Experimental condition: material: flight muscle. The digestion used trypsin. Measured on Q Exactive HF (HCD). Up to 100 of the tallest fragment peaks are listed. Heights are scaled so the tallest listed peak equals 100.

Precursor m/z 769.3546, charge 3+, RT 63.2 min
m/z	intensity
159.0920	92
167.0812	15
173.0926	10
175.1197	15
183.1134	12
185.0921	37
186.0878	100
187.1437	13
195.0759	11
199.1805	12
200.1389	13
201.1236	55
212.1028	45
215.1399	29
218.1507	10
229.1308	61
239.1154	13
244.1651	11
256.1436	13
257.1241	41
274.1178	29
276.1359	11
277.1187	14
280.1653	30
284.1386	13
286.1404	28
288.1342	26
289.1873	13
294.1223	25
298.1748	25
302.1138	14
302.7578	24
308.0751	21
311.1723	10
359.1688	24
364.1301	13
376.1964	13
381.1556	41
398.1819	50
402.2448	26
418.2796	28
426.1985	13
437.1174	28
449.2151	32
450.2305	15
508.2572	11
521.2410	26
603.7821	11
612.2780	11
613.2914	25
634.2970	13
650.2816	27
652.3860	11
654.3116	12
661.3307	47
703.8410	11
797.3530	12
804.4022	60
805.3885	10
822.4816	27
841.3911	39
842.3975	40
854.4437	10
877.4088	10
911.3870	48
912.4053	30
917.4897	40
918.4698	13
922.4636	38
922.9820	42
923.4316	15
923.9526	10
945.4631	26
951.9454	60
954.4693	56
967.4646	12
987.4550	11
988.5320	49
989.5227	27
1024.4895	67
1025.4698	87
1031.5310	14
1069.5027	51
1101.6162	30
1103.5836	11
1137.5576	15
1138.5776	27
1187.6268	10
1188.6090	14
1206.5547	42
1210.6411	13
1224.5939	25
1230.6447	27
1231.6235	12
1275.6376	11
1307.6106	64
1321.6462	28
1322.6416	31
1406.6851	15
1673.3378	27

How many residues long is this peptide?
A total of 21 residues.

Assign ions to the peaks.
186.09  b3
200.14  y2-H2O
201.12  y2-NH3
218.15  y2
229.13  a4
239.12  b4-H2O
257.12  b4
276.14  internal-GAF
289.19  y3
449.22  y4
603.78  y10^2+
612.28  y5
654.31  y11^2+
703.84  y12^2+
841.39  y7
842.40  y7 M+1
923.43  y15^2+
951.95  y16^2+
954.47  y8
1025.47  y17^2+
1069.50  y9
1206.55  y10
1307.61  y11
1406.69  y12

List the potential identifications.
GAGAFGYFEVTHDITQYC(cam)AAK
Certainty: almost certain, 99%
Competing matches: none found
Likely interfering peptide: C(cam)M(ox)ELALGDVMNIR, charge 2, m/z 769.36; its peaks: y1 175.12, b2 308.08, y3 402.24, b3 437.12, y7 804.40, y8 917.49, y9 988.53, y10 1101.62